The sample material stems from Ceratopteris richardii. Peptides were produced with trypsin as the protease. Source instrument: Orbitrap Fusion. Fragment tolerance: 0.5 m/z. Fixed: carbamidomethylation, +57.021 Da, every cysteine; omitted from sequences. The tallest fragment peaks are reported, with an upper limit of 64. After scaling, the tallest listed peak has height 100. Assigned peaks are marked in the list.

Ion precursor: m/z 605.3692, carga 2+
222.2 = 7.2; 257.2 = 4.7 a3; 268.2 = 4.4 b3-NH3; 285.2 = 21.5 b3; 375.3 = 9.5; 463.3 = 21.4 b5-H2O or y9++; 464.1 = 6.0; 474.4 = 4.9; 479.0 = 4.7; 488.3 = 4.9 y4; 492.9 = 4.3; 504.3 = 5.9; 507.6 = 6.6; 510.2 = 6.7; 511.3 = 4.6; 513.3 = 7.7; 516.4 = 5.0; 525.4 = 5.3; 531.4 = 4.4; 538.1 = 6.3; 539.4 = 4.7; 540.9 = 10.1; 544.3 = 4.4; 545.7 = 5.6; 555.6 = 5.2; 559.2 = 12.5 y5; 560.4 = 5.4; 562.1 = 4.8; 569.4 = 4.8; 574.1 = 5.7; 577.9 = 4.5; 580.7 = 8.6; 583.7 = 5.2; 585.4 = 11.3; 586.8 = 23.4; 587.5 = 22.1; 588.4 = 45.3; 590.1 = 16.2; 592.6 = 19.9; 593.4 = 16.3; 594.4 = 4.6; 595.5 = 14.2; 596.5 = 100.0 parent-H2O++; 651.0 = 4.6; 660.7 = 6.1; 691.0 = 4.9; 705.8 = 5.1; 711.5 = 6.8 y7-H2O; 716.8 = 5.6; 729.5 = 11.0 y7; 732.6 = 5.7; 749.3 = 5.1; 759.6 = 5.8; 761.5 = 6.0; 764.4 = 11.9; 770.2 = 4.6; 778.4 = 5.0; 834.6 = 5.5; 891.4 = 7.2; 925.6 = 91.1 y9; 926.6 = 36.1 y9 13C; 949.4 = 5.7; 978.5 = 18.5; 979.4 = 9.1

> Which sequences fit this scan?
QGVPVGLAVTLR, 0.99

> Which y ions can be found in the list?
y4, y5, y7 and y9.